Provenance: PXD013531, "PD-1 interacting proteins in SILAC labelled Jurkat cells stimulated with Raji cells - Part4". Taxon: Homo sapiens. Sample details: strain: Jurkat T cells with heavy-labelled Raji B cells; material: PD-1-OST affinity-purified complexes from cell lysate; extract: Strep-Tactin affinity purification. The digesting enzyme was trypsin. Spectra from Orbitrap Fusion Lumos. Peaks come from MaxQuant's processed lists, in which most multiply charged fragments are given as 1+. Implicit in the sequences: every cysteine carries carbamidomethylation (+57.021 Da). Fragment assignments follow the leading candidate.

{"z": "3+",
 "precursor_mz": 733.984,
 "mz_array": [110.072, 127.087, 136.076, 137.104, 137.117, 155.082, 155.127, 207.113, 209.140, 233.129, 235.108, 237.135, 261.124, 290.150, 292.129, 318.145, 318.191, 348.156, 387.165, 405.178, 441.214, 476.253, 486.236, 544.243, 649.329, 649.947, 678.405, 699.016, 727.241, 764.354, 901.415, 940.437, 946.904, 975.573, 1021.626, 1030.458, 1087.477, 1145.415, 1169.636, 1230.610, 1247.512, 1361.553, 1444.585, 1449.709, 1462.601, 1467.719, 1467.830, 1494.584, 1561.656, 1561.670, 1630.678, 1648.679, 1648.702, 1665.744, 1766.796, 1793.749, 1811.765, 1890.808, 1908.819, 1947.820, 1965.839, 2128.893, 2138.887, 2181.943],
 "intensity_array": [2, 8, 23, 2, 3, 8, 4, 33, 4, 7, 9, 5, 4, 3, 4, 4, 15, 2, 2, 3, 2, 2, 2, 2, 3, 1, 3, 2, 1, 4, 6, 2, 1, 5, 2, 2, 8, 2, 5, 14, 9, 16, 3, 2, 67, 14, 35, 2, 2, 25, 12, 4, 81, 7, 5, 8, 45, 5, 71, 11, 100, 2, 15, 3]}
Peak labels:
y1: 155.127
y2: 318.191
y5: 649.329
y6: 764.354
y7: 901.415
y8: 1030.458
y9: 1087.477
y9 2+: 544.243
y10: 1247.512
y11: 1361.553
y12: 1462.601
y13: 1561.670
y14: 1648.702
y15: 1811.765
y16: 1908.819
y17: 1965.839
y18: 2128.893
b2: 235.108
b3: 292.129
y1-H2O: 137.117
y12-H2O: 1444.585
y14-H2O: 1630.678
y15-H2O: 1793.749
y16-H2O: 1890.808
y17-H2O: 1947.820
a2: 207.113
GP-CO internal: 127.087
GP internal: 155.082
PY-CO internal: 233.129
PY internal: 261.124
YGP internal: 318.145
PYS internal: 348.156
GPYS internal: 405.178
imm. H: 110.072
imm. Y: 136.076
Peptide: AYGPYSVTNCGEHDTTEYK[Label:13C(6)15N(2)]
Estimated probability: 0.99
Source protein: Tyrosine-protein phosphatase non-receptor type 6 (PTPN6, P29350) | Location: 373-391 | Measured neutral mass: 2198.930 Da | Residues the ladder does not order: T15-E17